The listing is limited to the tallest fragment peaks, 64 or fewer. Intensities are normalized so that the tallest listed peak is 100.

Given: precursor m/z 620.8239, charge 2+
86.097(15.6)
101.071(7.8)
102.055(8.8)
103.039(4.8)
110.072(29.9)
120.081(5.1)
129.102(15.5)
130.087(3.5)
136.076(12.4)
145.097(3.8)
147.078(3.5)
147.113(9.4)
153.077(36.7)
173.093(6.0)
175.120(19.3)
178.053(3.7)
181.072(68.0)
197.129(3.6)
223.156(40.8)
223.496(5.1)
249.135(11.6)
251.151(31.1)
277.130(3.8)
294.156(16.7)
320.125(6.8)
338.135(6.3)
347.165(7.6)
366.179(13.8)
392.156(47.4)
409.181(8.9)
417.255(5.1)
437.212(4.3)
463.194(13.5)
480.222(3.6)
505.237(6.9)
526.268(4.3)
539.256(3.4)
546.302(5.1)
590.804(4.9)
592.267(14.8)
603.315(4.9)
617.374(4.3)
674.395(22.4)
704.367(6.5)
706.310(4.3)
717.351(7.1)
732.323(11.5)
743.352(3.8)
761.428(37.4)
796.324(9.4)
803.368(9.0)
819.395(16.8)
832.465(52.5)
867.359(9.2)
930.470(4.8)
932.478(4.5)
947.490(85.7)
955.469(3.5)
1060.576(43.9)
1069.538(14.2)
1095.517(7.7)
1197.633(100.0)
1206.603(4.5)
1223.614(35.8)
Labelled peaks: 947.490: y9, 181.072: b1, 832.465: y8, 1060.576: y10, 761.428: y7, 153.077: a1, 110.072: imm. H, 674.395: y6, 294.156: b2, 86.097: imm. L/I, 129.102: y1-H2O, 147.113: y1, 409.181: b3, 417.255: y3, 930.470: y9-NH3, 617.374: y5, 480.222: b4, 130.087: y1-NH3, 539.256: b10-NH3^2+
Matches: {"[Carbamyl]-HIDASGSINRK": "probable"}
Mods: carbamylation on the N-terminus; Calculated monoisotopic mass: 1239.6320 Da; Matched intensity: 46%; Backbone bonds with an ion: 8 of 10; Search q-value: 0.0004

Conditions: Species in the dataset: Chlamydomonas reinhardtii and Saccharomyces cerevisiae. Yeast grown in full glucose medium, glass-bead lysis, GFP-Trap pull-down, on-bead trypsin digest, C18 stage tips; 30 cm C18 column, 90 min gradient, Q Exactive HF, data-dependent top15 HCD. Conditions of this sample: material: cell lysate; medium: full medium with 2% glucose; extract: GFP-Trap co-immunoprecipitation, on-bead tryptic digest. Peptides were generated by digestion with trypsin. Data were collected on Q Exactive HF. Charge deconvolution was applied to those fragments whose charge was readable.